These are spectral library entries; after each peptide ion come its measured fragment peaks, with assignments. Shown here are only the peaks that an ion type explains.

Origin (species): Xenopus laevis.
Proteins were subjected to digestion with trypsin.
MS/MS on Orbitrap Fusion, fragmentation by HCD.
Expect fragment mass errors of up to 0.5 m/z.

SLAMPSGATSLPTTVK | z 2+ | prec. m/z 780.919
147.13 20 y1
173.17 19 a2
201.09 68 b2
272.11 100 b3
527.31 8 y5-H2O
545.29 36 y5
579.96 43 y12^2
645.39 14 y13^2
846.42 9 y8
974.50 17 y10
975.45 7 y10 isotope
1061.50 14 y11
1158.61 75 y12
1159.59 64 y12 isotope
Estimated probability: 99%

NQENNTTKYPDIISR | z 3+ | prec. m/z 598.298
136.02 38 Imm-Y
175.20 44 y1
226.12 30 b2-NH3
243.12 30 b2
245.12 18 y2-NH3 or y4^2
350.72 41 y6^2
358.13 18 y3-NH3
375.09 26 y3
488.24 53 y4
489.19 22 y4 isotope
600.31 21 b5
603.25 31 y5
700.30 100 y6
863.48 32 y7
Estimated probability: 99%

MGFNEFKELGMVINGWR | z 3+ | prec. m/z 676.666
120.13 38 Imm-F
159.05 36 Imm-W
175.09 38 y1
418.10 19 y3
532.26 44 y4
568.48 17 b10-H2O^2
577.53 16 b10^2
579.08 22 b5 or y10-H2O^2
645.30 100 y5
651.79 17 y11^2
744.29 33 y6
932.56 53 y8
949.47 19 y16^2
965.40 19 b8-H2O
1174.55 21 y10
Estimated probability: 99%